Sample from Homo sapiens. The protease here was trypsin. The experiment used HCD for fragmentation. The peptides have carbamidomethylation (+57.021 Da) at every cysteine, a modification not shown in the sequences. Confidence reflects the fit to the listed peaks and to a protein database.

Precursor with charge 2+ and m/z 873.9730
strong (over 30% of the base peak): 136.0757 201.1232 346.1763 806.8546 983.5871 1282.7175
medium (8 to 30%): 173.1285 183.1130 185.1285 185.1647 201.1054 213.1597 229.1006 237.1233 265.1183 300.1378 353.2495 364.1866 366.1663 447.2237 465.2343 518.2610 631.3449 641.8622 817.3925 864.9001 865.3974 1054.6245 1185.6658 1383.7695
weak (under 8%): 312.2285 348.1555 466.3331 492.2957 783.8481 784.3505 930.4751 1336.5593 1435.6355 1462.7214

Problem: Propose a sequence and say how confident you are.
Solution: VTYTPMAPGSYLISIK(+6.02)
Confidence: 0.99

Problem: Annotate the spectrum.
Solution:
- y3+, 353.2495
- y4+, 466.3331
- y9+, 983.5871
- y9++, 492.2957
- y10+, 1054.6245
- y11+, 1185.6658
- y12+, 1282.7175
- y12++, 641.8622
- y13+, 1383.7695
- b2+, 201.1232
- b3+, 364.1866
- b4+, 465.2343
- b2-H2O+, 183.1130
- b3-H2O+, 346.1763
- b4-H2O+, 447.2237
- a2+, 173.1285
- int. PM-CO, 201.1054
- int. PM, 229.1006
- int. TY-CO, 237.1233
- int. TY, 265.1183
- int. PMA, 300.1378
- int. TYT-H2O, 348.1555
- int. TYT, 366.1663
- int. PGSYL, 518.2610
- int. PGSYLI, 631.3449
- immonium Y, 136.0757

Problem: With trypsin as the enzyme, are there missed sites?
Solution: There are none.

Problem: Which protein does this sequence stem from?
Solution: Filamin-A (FLNA, P21333), residues 2485 to 2500.